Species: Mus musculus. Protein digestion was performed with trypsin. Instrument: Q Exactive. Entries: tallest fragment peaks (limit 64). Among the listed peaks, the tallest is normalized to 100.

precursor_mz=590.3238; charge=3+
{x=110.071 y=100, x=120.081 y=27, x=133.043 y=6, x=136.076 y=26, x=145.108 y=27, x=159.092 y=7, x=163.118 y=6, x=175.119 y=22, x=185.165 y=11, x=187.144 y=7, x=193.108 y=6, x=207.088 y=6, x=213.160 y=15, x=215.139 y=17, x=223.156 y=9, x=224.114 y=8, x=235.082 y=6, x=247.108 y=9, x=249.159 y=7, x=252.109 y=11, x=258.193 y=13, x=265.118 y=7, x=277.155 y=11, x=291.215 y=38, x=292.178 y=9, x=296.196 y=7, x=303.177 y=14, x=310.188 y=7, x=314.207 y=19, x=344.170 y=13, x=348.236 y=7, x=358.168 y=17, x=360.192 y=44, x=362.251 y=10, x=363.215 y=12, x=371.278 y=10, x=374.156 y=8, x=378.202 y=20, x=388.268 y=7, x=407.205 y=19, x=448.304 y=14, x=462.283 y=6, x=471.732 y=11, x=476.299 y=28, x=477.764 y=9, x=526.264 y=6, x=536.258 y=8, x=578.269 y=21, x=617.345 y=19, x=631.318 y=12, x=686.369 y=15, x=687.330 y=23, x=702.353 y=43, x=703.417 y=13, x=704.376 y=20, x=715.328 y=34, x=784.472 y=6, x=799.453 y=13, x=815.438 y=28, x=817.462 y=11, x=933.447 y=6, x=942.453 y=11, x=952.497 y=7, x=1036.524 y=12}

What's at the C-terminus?
Arginine (R).

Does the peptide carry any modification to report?
Reportable modification: yes; an iTRAQ 4-plex tag on the N-terminus.

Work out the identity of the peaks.
110.071 H immonium; 145.108 intact tag; 175.119 y1; 258.193 b1; 303.177 y2; 371.278 b2; 477.764 b7++; 617.345 b4; 631.318 y5; 686.369 b5-H2O; 702.353 y6; 704.376 b5; 799.453 b6-H2O; 815.438 y7; 817.462 b6; 952.497 y8

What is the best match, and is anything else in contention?
#1 [iTRAQ4plex]-LIMDSLHIAAQEQR [0.99]

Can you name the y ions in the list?
y1, y2, y5, y6, y7 and y8.

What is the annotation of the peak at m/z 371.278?
It is b2 at m/z 371.278: the first 2 residues (LI), charge 1+.

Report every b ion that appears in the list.
b1, b2, b4, b5, b6 and b7.